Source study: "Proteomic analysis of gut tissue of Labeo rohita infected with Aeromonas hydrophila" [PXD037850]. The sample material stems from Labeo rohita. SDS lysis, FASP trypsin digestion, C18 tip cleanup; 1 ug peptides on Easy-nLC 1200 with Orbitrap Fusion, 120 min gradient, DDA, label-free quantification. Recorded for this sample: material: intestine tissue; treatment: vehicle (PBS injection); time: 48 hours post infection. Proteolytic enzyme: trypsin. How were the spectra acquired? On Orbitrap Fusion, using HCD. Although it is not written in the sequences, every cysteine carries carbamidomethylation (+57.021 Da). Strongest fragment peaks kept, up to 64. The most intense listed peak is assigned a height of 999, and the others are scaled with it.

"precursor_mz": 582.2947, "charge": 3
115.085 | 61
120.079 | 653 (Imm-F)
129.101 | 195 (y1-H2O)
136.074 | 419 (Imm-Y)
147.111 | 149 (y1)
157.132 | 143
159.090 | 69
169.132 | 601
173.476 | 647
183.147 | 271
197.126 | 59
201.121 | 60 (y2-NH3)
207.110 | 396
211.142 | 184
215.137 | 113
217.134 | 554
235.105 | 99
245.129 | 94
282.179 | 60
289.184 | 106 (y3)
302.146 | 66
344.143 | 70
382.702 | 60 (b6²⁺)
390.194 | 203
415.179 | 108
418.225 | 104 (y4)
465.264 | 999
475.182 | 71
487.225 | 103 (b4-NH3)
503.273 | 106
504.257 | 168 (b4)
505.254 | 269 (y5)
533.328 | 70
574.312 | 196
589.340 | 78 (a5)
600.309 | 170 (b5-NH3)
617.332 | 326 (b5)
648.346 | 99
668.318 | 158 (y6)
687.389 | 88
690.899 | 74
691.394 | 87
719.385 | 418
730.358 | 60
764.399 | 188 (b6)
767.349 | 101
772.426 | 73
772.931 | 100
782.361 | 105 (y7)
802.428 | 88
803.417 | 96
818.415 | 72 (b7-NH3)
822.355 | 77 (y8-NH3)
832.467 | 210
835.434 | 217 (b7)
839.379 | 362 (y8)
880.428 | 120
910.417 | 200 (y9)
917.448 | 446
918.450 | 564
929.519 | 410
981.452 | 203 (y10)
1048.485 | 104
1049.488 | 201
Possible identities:
1. KFNNLFAAGNYSEAAK, 0.99
Modifications: none
Molecular formula: C79H117N21O24
Calculated monoisotopic mass: 1743.8580 Da
Bonds covered: 11 of 15
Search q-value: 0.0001
Protein match: Clathrin heavy chain (ROHU_012175, A0A498LJQ6)
Location: 376-391
Precursor neutral mass: 1743.862 Da
Order taken from the database: K1-N4
Likely also present: LMDDIAINEK [z=2] - 245.13 = b2, 390.19 = y3, 475.18 = b4, 503.27 = y4, 574.31 = y5, 917.45 = y8, 1048.49 = y9